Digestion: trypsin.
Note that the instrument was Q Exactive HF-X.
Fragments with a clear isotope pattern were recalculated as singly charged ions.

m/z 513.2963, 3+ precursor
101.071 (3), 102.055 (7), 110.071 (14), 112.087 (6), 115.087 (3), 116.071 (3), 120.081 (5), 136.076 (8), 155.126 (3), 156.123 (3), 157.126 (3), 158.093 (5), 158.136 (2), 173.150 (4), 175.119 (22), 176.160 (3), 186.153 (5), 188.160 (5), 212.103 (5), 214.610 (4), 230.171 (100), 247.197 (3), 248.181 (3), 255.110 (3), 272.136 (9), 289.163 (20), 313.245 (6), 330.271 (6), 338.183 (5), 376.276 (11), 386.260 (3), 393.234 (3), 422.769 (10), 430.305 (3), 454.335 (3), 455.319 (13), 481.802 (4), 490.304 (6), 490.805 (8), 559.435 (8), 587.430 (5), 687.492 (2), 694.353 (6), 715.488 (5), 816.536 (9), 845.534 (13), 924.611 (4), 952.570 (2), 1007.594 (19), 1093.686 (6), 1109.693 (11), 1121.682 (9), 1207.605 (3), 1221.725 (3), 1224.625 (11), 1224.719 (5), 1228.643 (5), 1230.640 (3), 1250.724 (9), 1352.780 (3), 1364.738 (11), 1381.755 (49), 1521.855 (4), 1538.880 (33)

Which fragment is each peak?
175.119 [y1 +R] | 289.163 [y2 +N] | 694.353 [y5 +YLE] | 587.430 [b1 +[TMT6plex]-K[TMT6plex]] | 715.488 [b2 +Q] | 422.769 [b3^2 +E] | 1007.594 [b4 +Y] | 158.093 [y1-17] | 272.136 [y2-17] | 559.435 [a1] | 687.492 [a2] | 816.536 [a3] | 101.071 [imm Q] | 102.055 [imm E] | 112.087 [imm R-17] | 136.076 [imm Y] | 230.171 [tag ion]

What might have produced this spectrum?
[TMT6plex]-K[TMT6plex]QEYLENR
Chance of being right: 99%
Next best: none in contention

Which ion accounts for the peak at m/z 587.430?
The m/z 587.430 peak is b1, meaning the first residue (K), charge 1+.